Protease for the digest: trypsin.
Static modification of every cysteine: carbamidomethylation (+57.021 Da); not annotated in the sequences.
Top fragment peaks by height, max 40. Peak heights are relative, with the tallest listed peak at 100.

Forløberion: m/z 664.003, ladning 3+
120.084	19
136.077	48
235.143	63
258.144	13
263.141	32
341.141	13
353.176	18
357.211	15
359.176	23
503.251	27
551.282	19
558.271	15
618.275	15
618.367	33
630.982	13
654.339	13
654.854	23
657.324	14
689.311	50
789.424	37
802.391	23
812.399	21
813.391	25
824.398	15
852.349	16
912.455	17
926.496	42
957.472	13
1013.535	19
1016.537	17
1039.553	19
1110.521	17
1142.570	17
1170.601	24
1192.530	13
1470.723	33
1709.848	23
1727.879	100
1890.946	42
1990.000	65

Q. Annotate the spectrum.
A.
y5 618.367
y7 789.424
y8 926.496
y9 1039.553
y10 1170.601
y11++ 654.339
y12 1470.723
y15 1727.879
y16 1890.946
y16+++ 630.982
b2 263.141
y3-NH3 357.211
y15-H2O 1709.848
b7-H2O 802.391
a2 235.143
prec 1990.000
int GTV 258.144
int NPF 359.176
Y immonium 136.077

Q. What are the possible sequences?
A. VYGTVYHMIHGNPFNLK
Confidence in the match: 0.99